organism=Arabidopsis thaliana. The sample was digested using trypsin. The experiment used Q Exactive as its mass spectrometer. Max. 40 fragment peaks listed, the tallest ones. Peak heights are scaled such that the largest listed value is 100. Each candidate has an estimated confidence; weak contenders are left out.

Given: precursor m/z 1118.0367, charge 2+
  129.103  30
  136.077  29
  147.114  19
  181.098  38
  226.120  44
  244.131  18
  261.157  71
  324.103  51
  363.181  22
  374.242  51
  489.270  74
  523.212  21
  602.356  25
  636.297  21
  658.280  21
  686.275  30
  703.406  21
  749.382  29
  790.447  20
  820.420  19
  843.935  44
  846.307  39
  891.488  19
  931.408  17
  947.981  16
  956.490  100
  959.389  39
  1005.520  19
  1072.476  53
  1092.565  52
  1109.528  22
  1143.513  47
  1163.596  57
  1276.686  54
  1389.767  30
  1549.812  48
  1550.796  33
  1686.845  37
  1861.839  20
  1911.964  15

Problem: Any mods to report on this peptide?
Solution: Yes. The peptide carries the following: carbamidomethylation on C2 and carbamidomethylation on C6.

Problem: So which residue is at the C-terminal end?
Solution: Lysine, written K.

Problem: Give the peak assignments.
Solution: 147.114 [y1] | 261.157 [y2] | 374.242 [y3] | 489.270 [y4] | 602.356 [y5] | 703.406 [y6] | 790.447 [y7] | 891.488 [y8] | 1005.520 [y9] | 1092.565 [y10] | 1163.596 [y11] | 1276.686 [y12] | 1389.767 [y13] | 1549.812 [y14] | 1686.845 [y15] | 843.935 [y15²⁺] | 1911.964 [y17] | 956.490 [y17²⁺] | 324.103 [b2] | 686.275 [b5] | 846.307 [b6] | 959.389 [b7] | 1072.476 [b8] | 1143.513 [b9] | 1861.839 [b16] | 931.408 [b16²⁺] | 129.103 [y1-H2O] | 244.131 [y2-NH3] | 947.981 [y17-NH3²⁺] | 658.280 [a5] | 1109.528 [precursor-NH3²⁺] | 226.120 [internal PQ] | 363.181 [internal PQH] | 523.212 [internal C(+57.02)PQH] | 636.297 [internal PQHC(+57.02)I] | 749.382 [internal PQHC(+57.02)IL] | 136.077 [immonium Y]

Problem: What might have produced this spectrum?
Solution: YC(+57.02)PQHC(+57.02)ILASNTSTIDLNK
ID confidence: almost certain, 99%